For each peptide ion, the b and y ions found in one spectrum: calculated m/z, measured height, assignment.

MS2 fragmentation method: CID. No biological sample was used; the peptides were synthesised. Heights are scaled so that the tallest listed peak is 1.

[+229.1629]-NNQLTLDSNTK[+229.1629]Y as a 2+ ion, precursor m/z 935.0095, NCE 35
(344.213,0.04) [b1]
(458.256,0.11) [b2]
(478.748,0.01) [y6(2+)]
(539.339,0.11) [y2]
(586.315,0.26) [b3]
(640.387,0.12) [y3]
(699.399,0.26) [b4]
(706.385,0.04) [y10(2+)]
(754.430,0.11) [y4]
(763.407,0.03) [y11(2+)]
(800.446,0.21) [b5]
(841.462,1.00) [y5]
(844.473,0.52) [b11(2+)]
(913.530,0.46) [b6]
(956.489,0.24) [y6]
(1028.557,0.82) [b7]
(1069.573,0.19) [y7]
(1115.589,0.06) [b8]
(1170.620,0.30) [y8]
(1229.632,0.09) [b9]
(1283.704,0.16) [y9]
(1330.680,0.07) [b10]
(1411.763,0.03) [y10]
(1525.806,0.06) [y11]

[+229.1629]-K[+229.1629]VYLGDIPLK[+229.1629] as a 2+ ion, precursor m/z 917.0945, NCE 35
(376.276,0.16) [y1]
(489.360,0.03) [y2]
(567.850,0.06) [b6(2+)]
(586.413,0.51) [y3]
(587.428,0.26) [b1]
(624.392,0.04) [b7(2+)]
(672.918,0.02) [b8(2+)]
(686.497,0.09) [b2]
(699.497,0.74) [y4]
(729.460,0.02) [b9(2+)]
(814.524,0.02) [y5]
(849.560,0.11) [b3]
(871.545,0.12) [y6]
(962.644,0.11) [b4]
(984.629,0.06) [y7]
(1019.665,0.04) [b5]
(1134.692,1.00) [b6]
(1147.692,0.11) [y8]
(1246.761,0.14) [y9]
(1247.776,0.36) [b7]
(1457.913,0.09) [b9]

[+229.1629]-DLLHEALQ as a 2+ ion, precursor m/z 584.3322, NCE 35
(260.160,0.05) [y2]
(331.198,0.01) [y3]
(355.695,0.16) [y6(2+)]
(454.756,1.00) [b6(2+)]
(458.281,0.03) [b2]
(460.240,0.02) [y4]
(511.298,0.67) [b7(2+)]
(571.365,0.12) [b3]
(597.299,0.04) [y5]
(708.424,0.15) [b4]
(837.467,0.11) [b5]
(908.504,0.13) [b6]
(1021.588,0.07) [b7]

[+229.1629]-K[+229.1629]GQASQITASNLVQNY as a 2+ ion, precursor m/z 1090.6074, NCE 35
(424.183,0.03) [y3]
(523.251,0.02) [y4]
(587.428,0.09) [b1]
(636.335,0.11) [y5]
(644.450,0.02) [b2]
(672.406,0.16) [b9(2+)]
(715.922,0.12) [b10(2+)]
(750.378,0.04) [y6]
(772.508,0.65) [b3]
(829.486,0.84) [b12(2+)]
(837.410,0.02) [y7]
(843.545,0.10) [b4]
(879.020,0.55) [b13(2+)]
(908.447,0.04) [y8]
(930.577,0.07) [b5]
(943.049,0.42) [b14(2+)]
(1000.070,1.00) [b15(2+)]
(1009.495,0.06) [y9]
(1058.636,0.38) [b6]
(1171.720,0.33) [b7]
(1272.768,0.20) [b8]
(1343.805,0.24) [b9]
(1430.837,0.10) [b10]
(1544.880,0.09) [b11]
(1593.787,0.01) [y15]
(1657.964,0.11) [b12]
(1757.032,0.17) [b13]

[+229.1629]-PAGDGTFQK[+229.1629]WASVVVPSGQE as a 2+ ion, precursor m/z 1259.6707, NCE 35
(398.260,0.01) [b2]
(517.225,0.16) [y5]
(570.308,0.18) [b4]
(616.294,0.05) [y6]
(728.378,0.01) [b6]
(773.925,0.04) [b10(2+)]
(809.443,0.06) [b11(2+)]
(852.959,0.21) [b12(2+)]
(875.446,0.02) [b7]
(901.463,0.08) [y9]
(902.493,0.41) [b13(2+)]
(952.028,0.65) [b14(2+)]
(1001.562,1.00) [b15(2+)]
(1003.505,0.05) [b8]
(1093.604,0.04) [b17(2+)]
(1122.115,0.02) [b18(2+)]
(1158.579,0.02) [y11]
(1186.144,0.06) [b19(2+)]
(1360.763,0.07) [b9]
(1515.837,0.01) [y12]
(1546.842,0.03) [b10]
(1617.879,0.05) [b11]
(1704.911,0.03) [b12]
(1803.979,0.06) [b13]
(1903.048,0.08) [b14]
(1949.033,0.06) [y16]

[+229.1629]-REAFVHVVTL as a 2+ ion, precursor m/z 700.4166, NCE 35
(386.271,0.01) [b1]
(416.748,0.02) [b5(2+)]
(485.277,0.84) [b6(2+)]
(515.314,0.02) [b2]
(534.811,1.00) [b7(2+)]
(568.345,0.04) [y5]
(584.345,0.91) [b8(2+)]
(586.351,0.02) [b3]
(634.869,0.15) [b9(2+)]
(667.414,0.04) [y6]
(733.419,0.03) [b4]
(832.488,0.13) [b5]
(969.547,0.05) [b6]
(1068.615,0.03) [b7]